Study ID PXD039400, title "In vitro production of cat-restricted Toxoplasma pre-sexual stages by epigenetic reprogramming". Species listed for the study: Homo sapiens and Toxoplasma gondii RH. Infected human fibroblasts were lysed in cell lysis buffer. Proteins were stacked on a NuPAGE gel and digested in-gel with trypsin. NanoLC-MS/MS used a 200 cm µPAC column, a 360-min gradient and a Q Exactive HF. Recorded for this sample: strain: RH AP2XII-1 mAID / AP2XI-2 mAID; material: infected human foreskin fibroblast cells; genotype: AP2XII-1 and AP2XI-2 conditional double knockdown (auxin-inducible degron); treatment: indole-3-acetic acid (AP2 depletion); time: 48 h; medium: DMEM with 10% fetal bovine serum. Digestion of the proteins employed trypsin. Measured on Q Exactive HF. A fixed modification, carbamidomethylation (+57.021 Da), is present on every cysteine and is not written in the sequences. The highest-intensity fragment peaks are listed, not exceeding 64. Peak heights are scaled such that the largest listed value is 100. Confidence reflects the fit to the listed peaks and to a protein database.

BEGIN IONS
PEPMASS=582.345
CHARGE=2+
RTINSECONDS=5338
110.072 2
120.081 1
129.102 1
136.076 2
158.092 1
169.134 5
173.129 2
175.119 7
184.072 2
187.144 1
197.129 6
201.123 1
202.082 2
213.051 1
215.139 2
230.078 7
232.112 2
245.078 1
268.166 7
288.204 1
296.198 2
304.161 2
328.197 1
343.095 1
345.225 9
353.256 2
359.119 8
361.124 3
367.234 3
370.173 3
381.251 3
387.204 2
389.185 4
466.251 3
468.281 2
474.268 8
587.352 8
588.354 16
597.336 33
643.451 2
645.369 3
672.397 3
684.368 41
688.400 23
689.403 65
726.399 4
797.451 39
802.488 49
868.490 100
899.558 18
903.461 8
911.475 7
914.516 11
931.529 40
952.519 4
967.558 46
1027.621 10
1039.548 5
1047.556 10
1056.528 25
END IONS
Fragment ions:
175.119	y1 +R
597.336	y5
684.368	y6 +S
797.451	y7 +L
868.490	y8 +A
967.558	y9 +V
197.129	b2 +VP
296.198	b3 +V
367.234	b4 +A
158.092	y1-NH3
370.173	y3-NH3
169.134	a2
173.129	internal LS-CO
201.123	internal LS
268.166	internal PVA
381.251	internal PVAL
468.281	internal PVALS
What it could be:
- VPVALSPLPDR (99%)
Modified residues: none
Formula: C53H90N14O15
Share of listed intensity explained: 44%
Bonds covered: 6 of 10
Protein's organism: Toxoplasma gondii